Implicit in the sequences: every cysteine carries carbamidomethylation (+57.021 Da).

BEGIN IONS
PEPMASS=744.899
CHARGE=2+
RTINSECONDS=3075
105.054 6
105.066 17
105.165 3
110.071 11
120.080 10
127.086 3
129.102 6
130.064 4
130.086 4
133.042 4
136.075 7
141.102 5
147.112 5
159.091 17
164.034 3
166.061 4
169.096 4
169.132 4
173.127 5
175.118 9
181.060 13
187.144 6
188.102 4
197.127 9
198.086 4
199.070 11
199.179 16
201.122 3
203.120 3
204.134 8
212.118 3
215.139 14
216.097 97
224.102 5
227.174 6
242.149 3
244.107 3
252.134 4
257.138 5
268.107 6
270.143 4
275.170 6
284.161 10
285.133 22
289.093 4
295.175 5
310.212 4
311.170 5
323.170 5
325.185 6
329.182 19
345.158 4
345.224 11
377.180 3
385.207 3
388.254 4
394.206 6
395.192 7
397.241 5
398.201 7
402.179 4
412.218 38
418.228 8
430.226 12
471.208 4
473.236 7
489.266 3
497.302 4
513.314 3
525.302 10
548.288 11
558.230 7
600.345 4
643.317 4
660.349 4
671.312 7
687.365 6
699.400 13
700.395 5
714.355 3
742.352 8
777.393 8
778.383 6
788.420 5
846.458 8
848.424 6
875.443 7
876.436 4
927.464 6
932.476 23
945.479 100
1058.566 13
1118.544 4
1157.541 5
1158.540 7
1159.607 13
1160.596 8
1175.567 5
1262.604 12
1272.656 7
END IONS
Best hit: LISGWGSTSSPQLR
Assignment confidence: strong
Runners-up: none
Modified residues: none
Elemental formula: C65H105N19O21
Matched intensity: 14%
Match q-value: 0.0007
Protein: Kallikrein-11 (KLK11, Q9UBX7)
Organism: Homo sapiens
Measured neutral mass: 1487.783 Da
Cleavage: one end was not made by the enzyme
Order not shown by the fragments: P11-L13
Identified fragments: 932.48 is y9, 159.09 is immonium W, 199.18 is a2, 1262.60 is y12, 175.12 is y1, 1158.54 is y11-NH3, 875.44 is y8, 687.37 is y6, 227.17 is b2, 1157.54 is y11-H2O, 788.42 is y7, 1175.57 is y11, 1118.54 is y10, 600.35 is y5, 513.31 is y4

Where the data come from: The sample was taken from Homo sapiens. The sample: material: saliva. Cleavage enzyme: trypsin. Recorded with HCD fragmentation (instrument: Q Exactive).